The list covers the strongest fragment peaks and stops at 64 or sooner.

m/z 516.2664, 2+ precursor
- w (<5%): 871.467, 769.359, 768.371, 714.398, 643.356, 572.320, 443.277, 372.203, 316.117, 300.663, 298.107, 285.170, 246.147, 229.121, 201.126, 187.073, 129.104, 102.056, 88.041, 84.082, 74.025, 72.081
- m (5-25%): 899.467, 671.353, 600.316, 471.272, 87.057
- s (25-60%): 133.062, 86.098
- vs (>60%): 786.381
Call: RQSVEADIN - confident, 99%
PTMs: none | Elemental formula: C41H70N14O17 | Precursor mass error: +13.5 ppm | Cleavages seen: 7 of 8 | From protein: Keratin, type I cytoskeletal 10 (KRT10, P13645) | Location: 245-253
Ions assigned: b7 (786.381), y1 (133.062), L/I immonium (86.098), b5 (600.316), b8 (899.467), b4 (471.272), N immonium (87.057), b6 (671.353), b7-NH3 (769.359), y2 (246.147), V immonium (72.081), D immonium (88.041), int(AD) (187.073), y2-NH3 (229.121), a8 (871.467), a4 (443.277), b7-H2O (768.371), int(EAD) (316.117), a6 (643.356), E immonium (102.056), a5 (572.320), b3 (372.203), b5^2 (300.663), int(EAD-H2O) (298.107), b2 (285.170)

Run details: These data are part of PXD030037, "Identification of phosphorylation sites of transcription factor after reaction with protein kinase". The origin of the sample is Malus domestica. Sample details: extract: in-gel chymotrypsin digest. Cleavage enzyme: chymotrypsin. Spectrometer: Q Exactive.